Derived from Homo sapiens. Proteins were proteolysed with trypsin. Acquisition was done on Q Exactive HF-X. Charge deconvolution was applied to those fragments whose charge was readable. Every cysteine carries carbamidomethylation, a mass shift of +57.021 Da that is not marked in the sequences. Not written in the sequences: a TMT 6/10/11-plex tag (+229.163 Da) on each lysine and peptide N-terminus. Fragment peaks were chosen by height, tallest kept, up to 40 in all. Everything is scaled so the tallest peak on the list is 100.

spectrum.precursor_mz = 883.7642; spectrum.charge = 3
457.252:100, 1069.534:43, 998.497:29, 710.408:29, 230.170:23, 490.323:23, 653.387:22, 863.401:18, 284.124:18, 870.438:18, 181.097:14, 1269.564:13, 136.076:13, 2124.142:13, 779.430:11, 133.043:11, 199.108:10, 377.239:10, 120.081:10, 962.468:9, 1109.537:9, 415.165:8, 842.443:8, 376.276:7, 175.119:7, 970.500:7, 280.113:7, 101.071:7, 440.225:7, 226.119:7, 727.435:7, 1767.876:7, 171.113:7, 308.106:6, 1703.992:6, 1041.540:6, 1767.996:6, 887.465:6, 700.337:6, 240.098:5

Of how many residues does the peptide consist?
It has 20 residues.

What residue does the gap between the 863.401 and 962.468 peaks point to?
The distance between the peaks is 99.067, which fits the residue mass of valine (V), 99.068.

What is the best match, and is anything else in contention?
FLYGCQAPTICFVYQDPQGR (prob. 0.99)

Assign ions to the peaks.
175.119,y1
457.252,y4
700.337,y6
863.401,y7
962.468,y8
1109.537,y9
1269.564,y10
377.239,b1
490.323,b2
653.387,b3
710.408,b4
870.438,b5
998.497,b6
1069.534,b7
440.225,y4-NH3
842.443,a5
970.500,a6
1041.540,a7
171.113,int PT-CO
181.097,int PT-H2O
199.108,int PT
226.119,int PQ
280.113,int CF-CO
308.106,int CF
101.071,imm Q
120.081,imm F
133.043,imm C(cam)
136.076,imm Y
230.170,whole tag

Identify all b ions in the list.
b1, b2, b3, b4, b5, b6 and b7.

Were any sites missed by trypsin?
None were missed.

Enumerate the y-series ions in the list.
y1, y4, y6, y7, y8, y9 and y10.